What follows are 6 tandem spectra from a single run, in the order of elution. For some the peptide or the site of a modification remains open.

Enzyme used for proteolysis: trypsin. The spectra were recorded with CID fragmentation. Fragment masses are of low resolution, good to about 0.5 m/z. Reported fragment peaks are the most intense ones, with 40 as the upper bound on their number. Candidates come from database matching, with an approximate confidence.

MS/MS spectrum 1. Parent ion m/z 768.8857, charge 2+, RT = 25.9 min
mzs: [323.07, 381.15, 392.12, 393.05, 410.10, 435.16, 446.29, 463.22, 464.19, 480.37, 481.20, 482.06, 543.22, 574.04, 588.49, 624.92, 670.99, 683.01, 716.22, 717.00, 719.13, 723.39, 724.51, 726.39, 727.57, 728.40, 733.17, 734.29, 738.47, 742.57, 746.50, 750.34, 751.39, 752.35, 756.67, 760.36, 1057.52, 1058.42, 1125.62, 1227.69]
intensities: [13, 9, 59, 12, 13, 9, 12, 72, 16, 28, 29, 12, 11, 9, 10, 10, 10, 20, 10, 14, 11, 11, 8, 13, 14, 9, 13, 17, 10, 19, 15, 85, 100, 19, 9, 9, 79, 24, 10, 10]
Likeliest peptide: TAHAVPAEDADIQAK
Reliability: very high
Other candidates: none found
Molecular formula: C65H105N19O24
Explained intensity: 21%
Peak labels:
b4: 381.15
b5: 480.37
y13++: 683.01
y7: 760.36
y10: 1057.52
y10 M+1: 1058.42
y12: 1227.69

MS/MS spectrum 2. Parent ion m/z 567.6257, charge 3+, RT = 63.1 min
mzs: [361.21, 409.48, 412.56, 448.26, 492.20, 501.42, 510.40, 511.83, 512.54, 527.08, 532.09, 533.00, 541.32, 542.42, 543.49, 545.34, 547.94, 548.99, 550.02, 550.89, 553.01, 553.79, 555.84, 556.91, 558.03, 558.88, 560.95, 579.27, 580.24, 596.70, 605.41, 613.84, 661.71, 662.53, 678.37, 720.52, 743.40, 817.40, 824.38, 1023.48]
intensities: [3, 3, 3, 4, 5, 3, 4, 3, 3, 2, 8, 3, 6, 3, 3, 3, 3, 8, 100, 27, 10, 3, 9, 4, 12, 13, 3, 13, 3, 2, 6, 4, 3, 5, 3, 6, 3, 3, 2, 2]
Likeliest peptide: QPDQELLAQVSMVSR
Reliability: high
Other candidates: none found
Molecular formula: C71H121N21O25S
Explained intensity: 15%
Peak labels:
y3: 361.21
b8++: 448.26
y4: 492.20
y5: 579.27
b11++: 605.41
y6: 678.37
b13++: 720.52
b7: 824.38
b9: 1023.48

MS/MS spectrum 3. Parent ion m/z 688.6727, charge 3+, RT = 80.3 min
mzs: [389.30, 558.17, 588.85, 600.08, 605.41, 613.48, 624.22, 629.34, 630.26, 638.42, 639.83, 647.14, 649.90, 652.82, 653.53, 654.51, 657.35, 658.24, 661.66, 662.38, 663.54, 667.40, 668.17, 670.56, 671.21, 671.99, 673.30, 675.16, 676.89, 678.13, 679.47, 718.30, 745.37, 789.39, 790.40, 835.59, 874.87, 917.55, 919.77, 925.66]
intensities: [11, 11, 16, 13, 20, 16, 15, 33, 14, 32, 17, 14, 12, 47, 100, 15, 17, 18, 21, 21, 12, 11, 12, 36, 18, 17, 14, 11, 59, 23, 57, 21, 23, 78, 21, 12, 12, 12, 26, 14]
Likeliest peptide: VDEIEKEMDSVVDSVIEK
Reliability: high
Other candidates: none found
Molecular formula: C87H146N20O35S
Explained intensity: 25%
Peak labels:
y3: 389.30
b10++: 588.85
b11-H2O++: 629.34
b11++: 638.42
y6-NH3: 673.30
b13++: 745.37
y7: 789.39
y7 M+1: 790.40
y16++: 925.66

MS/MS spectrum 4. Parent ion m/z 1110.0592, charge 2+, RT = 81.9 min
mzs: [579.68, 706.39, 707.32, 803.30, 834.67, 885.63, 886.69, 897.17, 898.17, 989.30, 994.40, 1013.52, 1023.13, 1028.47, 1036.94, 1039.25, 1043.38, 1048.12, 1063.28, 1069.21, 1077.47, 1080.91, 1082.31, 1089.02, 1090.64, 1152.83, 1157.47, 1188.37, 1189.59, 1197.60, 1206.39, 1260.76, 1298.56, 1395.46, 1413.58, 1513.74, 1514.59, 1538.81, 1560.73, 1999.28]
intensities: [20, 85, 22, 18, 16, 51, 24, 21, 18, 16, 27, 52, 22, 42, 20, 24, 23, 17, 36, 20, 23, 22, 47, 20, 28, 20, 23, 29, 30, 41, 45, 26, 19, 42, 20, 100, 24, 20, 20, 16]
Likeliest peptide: SEILESFDTPSPPIPSFDLK
Reliability: high
Other candidates: none found
Molecular formula: C102H155N21O34
Explained intensity: 38%
Peak labels:
y6: 706.39
y6 M+1: 707.32
a9: 994.40
y9: 1013.52
y11: 1197.60
b11: 1206.39
y12: 1298.56
y13: 1413.58
b14: 1513.74
b14 M+1: 1514.59
y14: 1560.73

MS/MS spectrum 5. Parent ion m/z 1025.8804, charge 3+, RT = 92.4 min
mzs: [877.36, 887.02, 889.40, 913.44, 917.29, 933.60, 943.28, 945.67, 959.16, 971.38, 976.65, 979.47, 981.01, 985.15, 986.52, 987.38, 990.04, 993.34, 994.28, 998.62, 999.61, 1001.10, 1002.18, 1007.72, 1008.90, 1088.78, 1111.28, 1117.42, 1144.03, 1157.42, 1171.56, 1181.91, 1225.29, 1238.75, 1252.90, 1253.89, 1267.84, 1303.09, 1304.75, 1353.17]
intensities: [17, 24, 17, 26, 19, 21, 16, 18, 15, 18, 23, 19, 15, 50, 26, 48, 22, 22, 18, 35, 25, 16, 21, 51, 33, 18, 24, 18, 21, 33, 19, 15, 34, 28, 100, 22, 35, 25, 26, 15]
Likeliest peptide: ILDILEGKPDMVIGNYTDGNLVASLLSSK
Reliability: low
Other candidates: none found
Peak labels:
b9: 979.47
y13: 1304.75

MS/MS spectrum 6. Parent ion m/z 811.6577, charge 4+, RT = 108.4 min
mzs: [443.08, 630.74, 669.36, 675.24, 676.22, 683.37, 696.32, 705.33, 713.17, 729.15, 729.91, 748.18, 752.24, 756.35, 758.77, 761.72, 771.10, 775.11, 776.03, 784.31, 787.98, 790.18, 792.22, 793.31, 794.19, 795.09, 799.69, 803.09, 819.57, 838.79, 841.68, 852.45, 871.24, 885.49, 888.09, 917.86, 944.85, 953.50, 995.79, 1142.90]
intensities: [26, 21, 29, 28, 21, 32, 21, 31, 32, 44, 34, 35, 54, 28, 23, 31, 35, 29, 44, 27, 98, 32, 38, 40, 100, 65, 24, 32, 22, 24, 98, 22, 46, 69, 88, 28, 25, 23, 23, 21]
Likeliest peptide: ELIEVVSEVDDQLAEAFLNDEPITANELK
Reliability: high
Other candidates: none found
Molecular formula: C142H227N33O53
Explained intensity: 29%
Peak labels:
y6: 675.24
b6: 683.37
b14++: 771.10
y14++: 787.98
y15++: 852.45
b16++: 871.24
y8: 885.49
y16++: 888.09
y17++ or b17++: 944.85